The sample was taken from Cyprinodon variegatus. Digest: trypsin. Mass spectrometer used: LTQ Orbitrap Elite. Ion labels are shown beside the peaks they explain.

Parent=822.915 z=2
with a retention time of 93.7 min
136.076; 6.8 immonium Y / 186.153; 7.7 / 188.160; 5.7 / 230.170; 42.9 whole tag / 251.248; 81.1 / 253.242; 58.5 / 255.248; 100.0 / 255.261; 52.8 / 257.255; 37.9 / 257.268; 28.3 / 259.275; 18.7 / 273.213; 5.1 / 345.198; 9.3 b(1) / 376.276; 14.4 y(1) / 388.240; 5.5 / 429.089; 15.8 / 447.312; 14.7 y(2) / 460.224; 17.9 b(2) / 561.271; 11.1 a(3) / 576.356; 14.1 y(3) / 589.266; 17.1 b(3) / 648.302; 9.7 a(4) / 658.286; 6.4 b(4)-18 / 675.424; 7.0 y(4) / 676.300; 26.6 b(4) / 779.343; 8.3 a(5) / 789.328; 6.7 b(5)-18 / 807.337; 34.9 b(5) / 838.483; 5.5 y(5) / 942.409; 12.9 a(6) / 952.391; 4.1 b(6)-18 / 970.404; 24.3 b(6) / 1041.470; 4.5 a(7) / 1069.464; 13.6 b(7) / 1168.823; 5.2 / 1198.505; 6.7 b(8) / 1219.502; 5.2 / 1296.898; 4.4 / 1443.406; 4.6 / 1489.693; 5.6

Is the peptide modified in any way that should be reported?
Yes. Modification(s): a TMT 6/10/11-plex tag on the N-terminus and a TMT 6/10/11-plex tag on K10.

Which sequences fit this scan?
#1 (tmt)-DDESMYVEAK(tmt)	0.99

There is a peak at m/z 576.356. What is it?
That peak, m/z 576.356, is y(3): the last 3 residues (EAK), charge 1+.